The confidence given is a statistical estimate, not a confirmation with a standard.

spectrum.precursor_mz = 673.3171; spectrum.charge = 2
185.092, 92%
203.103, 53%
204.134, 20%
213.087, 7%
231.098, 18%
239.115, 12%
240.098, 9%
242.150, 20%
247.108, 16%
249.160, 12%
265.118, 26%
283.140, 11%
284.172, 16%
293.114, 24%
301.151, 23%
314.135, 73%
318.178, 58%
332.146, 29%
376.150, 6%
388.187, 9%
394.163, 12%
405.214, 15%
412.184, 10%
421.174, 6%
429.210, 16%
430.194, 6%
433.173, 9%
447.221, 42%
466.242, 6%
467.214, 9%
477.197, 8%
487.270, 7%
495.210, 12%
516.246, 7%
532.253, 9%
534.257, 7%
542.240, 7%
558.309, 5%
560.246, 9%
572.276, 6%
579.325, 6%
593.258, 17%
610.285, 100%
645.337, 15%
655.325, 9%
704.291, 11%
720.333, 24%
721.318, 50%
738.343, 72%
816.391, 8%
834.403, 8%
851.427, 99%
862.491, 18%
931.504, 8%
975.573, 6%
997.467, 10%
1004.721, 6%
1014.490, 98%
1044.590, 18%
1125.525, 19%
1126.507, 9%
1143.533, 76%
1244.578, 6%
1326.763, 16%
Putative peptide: TTEYLQYENGK
Posterior probability: 0.99
Mods: none
Matched intensity: 81%
Backbone bonds with an ion: 9 of 10
From protein: Methionine--tRNA ligase, cytoplasmic (MES1, P00958)
Location: 515-525
Termini: one end was not made by the enzyme
Order taken from the database: G10-K11
Annotated peaks: 204.134 y2; 318.178 y3; 447.221 y4; 610.285 y5; 738.343 y6; 851.427 y7; 1014.490 y8; 1143.533 y9; 572.276 y9++; 1244.578 y10; 203.103 b2; 332.146 b3; 495.210 b4; 301.151 y3-NH3; 429.210 y4-H2O; 430.194 y4-NH3; 593.258 y5-NH3; 720.333 y6-H2O; 721.318 y6-NH3; 834.403 y7-NH3; 997.467 y8-NH3; 1125.525 y9-H2O; 1126.507 y9-NH3; 185.092 b2-H2O; 314.135 b3-H2O; 477.197 b4-H2O; 467.214 a4; 213.087 int. TE-H2O; 231.098 int. TE; 242.150 int. LQ; 265.118 int. EY-CO; 293.114 int. EY; 376.150 int. TEY-H2O; 394.163 int. TEY; 405.214 int. YLQ; 421.174 int. QYE; 534.257 int. EYLQ

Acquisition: The sample analysed here came from Saccharomyces cerevisiae. Sample conditions: material: affinity pull-down eluate. Cleaved with trypsin. These spectra were measured on Orbitrap Fusion Lumos. These are deconvoluted peaks, so an ion of higher charge, the precursor included, can appear at its 1+ m/z.